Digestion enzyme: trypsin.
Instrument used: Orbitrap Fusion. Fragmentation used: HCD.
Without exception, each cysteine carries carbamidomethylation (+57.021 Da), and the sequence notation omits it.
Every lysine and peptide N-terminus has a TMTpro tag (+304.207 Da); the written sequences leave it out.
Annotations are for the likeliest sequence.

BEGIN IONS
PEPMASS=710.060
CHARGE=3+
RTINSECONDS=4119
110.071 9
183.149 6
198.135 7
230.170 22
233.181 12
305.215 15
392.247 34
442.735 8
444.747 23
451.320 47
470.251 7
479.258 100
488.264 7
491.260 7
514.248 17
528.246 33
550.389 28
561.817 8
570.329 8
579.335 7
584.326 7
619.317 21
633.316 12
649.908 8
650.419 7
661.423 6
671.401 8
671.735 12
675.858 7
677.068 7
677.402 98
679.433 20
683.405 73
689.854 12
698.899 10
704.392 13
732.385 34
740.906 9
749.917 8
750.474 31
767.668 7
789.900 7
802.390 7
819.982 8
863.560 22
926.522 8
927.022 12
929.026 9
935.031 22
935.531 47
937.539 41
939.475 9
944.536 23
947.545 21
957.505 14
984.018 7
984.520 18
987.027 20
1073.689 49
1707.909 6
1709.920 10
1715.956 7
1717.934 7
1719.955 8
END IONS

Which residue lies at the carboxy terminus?
Lysine (K).

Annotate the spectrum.
451.320: y1 +K, 550.389: y2 +V, 679.433: y3 +E, 750.474: y4 +A, 863.560: y5 +L, 1073.689: y7 +PI, 698.899: y9 2+ +RS[Phospho], 392.247: b1 +S, 732.385: b4 +PQD, 444.747: b5 2+ +R, 528.246: b6 2+ +S[Phospho], 633.316: b8 2+ +PI, 689.854: b9 2+ +L, 789.900: b11 2+ +AE, 661.423: y3-H2O, 649.908: y9-H3PO4 2+, 819.982: y12-H3PO4 2+, 957.505: b6-H3PO4, 479.258: b6-H3PO4 2+, 584.326: b8-H3PO4 2+, 740.906: b11-H3PO4 2+, 677.402: parent-H3PO4 3+, 704.392: parent-NH3 3+, 305.215: intact tag

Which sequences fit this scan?
SPQDRS[Phospho]PILAEVK 99%

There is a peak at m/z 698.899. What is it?
The signal at m/z 698.899 is annotated y9 2+: the last 9 residues (RSPILAEVK), charge 2+.

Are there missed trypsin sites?
The sequence shows 1: after R5.

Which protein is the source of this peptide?
Voltage-gated delayed rectifier potassium channel KCNH1 (Kcnh1, Q60603), residues 899 to 911.